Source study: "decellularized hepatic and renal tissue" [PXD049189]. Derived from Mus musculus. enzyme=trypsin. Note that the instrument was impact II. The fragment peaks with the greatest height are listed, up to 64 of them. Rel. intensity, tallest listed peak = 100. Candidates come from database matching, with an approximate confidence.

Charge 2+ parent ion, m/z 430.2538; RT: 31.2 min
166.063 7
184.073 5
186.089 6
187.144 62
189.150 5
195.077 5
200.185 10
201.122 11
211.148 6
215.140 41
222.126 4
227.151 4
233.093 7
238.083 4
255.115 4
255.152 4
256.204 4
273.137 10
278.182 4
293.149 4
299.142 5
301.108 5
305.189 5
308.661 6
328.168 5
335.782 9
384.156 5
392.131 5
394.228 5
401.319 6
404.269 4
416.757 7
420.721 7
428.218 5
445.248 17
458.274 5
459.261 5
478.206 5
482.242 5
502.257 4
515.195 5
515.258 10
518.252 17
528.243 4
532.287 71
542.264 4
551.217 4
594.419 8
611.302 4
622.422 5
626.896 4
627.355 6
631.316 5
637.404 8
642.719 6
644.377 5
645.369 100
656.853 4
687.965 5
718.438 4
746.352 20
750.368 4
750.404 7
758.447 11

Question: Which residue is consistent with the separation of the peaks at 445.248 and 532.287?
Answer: Observed difference: 87.039. Matching residue: serine (S). Residue mass: 87.032.

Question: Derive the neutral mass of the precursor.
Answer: Result 858.493 Da; calc: (m/z − 1.00728) × 2.

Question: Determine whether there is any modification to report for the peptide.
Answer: No.

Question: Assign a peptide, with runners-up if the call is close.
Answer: TLLSGVNR
Chance of being right: 95%

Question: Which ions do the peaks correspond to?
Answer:
187.144 a2
201.122 internal-LS
215.140 b2
428.218 y4-NH3
445.248 y4
515.258 y5-NH3
532.287 y5
627.355 y6-H2O
645.369 y6
758.447 y7